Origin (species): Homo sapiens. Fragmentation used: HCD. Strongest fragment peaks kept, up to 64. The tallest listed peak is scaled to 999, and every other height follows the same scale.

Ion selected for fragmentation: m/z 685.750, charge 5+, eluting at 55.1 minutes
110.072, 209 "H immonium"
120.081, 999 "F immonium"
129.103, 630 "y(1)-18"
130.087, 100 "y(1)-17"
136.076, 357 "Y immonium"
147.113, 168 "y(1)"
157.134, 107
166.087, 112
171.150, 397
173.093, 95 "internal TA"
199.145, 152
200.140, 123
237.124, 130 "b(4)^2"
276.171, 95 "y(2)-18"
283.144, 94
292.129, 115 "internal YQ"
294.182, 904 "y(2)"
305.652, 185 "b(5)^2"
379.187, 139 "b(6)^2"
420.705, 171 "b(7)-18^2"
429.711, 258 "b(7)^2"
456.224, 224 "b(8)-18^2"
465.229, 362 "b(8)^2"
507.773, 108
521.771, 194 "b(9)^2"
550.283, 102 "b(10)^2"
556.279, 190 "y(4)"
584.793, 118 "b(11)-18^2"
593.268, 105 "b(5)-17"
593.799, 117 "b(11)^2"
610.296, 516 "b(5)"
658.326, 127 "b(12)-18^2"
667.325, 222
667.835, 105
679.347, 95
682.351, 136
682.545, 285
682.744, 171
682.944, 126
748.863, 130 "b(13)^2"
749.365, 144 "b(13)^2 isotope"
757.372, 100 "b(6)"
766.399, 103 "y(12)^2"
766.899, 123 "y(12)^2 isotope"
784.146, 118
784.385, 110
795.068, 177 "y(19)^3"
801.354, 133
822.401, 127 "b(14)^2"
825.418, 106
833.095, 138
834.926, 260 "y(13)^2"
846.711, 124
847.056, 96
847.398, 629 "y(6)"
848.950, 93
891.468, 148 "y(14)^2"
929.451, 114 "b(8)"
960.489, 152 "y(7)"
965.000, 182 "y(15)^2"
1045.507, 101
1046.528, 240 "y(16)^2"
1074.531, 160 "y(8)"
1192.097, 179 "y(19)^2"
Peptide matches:
1. KSQEHFTALGSFYFLHESLKNIYQFDFK: firm, 99%
Chemical formula: C163H230N38O44
From protein: Inositol polyphosphate-5-phosphatase A (INPP5A, Q14642)
Residues: 96-123
Species: Homo sapiens
Precursor neutral mass: 3423.714 Da